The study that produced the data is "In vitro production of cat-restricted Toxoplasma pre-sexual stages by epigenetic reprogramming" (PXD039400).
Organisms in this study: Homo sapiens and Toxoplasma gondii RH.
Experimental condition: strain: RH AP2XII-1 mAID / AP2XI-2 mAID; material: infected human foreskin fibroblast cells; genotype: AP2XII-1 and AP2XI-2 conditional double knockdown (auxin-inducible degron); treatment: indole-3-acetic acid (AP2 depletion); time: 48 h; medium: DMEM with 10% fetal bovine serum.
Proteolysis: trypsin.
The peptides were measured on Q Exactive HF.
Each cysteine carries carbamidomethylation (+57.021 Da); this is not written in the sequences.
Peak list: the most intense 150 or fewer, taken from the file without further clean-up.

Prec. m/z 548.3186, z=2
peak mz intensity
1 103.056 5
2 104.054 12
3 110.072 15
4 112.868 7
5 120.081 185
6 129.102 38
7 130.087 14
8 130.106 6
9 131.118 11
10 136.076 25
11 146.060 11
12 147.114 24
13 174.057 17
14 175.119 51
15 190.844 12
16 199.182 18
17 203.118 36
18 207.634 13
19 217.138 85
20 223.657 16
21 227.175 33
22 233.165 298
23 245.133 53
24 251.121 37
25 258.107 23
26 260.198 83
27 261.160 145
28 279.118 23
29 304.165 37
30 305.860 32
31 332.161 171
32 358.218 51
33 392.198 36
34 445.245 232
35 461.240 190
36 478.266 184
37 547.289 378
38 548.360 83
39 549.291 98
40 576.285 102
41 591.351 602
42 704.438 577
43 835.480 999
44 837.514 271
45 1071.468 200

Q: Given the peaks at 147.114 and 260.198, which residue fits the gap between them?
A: The difference is 113.084, which corresponds to leucine or isoleucine (L/I), residue mass 113.084.

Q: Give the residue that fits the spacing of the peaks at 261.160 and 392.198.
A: Difference 131.038, in line with methionine (M) (residue mass 131.040).

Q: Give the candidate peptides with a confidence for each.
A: LFMILW[Dioxidation]LK
Est. probability: 0.90

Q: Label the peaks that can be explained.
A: 147.114 y1, 260.198 y2, 478.266 y3, 591.351 y4, 704.438 y5, 835.480 y6, 261.160 b2, 392.198 b3, 129.102 y1-18, 130.087 y1-17, 461.240 y3-17, 233.165 a2, 199.182 int IL-28, 217.138 int MI-28, 227.175 int IL, 245.133 int MI, 251.121 int FM-28, 279.118 int FM, 304.165 int LW[Dioxidation]-28, 332.161 int LW[Dioxidation], 358.218 int MIL, 445.245 int ILW[Dioxidation], 576.285 int MILW[Dioxidation], 104.054 M immonium, 120.081 F immonium, 130.106 y1-18 isotope

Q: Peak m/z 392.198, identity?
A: m/z 392.198 is assigned as b3, that is, the first 3 residues (LFM), charge 1+.

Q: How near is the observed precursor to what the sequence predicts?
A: The m/z should be 548.3172 in theory, so the error is +2.6 ppm.